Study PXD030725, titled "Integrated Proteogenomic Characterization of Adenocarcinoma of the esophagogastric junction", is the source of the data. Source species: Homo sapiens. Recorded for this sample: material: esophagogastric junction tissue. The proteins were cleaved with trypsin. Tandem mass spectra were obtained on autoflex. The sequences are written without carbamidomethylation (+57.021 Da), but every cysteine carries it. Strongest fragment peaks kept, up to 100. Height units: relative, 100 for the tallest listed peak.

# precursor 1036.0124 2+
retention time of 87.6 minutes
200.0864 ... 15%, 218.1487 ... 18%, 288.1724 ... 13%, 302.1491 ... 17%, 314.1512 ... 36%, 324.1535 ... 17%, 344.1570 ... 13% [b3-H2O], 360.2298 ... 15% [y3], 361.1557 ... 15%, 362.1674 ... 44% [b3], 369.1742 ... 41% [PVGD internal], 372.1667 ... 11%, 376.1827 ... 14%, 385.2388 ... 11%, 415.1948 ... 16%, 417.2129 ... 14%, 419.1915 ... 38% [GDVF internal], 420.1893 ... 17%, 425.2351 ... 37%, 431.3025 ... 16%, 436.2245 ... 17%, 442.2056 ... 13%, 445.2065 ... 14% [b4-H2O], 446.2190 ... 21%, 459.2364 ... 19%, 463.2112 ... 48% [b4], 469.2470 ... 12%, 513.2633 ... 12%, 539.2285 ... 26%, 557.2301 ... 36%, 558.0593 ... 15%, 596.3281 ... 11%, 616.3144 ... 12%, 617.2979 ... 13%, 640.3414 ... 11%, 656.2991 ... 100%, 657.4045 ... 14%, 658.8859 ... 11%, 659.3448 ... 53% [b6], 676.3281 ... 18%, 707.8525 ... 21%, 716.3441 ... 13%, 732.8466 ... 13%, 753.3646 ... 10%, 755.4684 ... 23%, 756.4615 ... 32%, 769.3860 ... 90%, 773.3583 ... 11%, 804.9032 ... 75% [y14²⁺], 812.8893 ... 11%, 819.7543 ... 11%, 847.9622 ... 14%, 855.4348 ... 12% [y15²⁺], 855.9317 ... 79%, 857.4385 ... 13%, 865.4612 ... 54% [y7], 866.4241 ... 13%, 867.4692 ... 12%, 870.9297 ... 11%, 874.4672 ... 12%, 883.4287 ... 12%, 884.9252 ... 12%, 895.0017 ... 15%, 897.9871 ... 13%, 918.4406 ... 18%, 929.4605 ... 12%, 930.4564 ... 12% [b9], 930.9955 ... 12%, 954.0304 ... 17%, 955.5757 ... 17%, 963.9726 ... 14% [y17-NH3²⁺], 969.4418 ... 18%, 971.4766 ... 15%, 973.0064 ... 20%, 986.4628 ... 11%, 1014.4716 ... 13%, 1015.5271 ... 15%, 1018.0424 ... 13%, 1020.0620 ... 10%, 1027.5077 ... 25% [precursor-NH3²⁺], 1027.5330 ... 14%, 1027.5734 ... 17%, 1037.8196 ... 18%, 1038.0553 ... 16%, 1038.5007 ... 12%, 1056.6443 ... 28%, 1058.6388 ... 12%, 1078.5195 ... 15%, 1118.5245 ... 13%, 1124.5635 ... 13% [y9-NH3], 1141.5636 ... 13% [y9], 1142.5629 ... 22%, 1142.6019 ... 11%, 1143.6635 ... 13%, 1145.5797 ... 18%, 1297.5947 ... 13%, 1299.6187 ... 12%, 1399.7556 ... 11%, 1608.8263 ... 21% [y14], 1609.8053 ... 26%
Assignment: (+26)-TSFTPVGDVFELNFMNVK [tentative, 40%] / something else [tentative, 60%]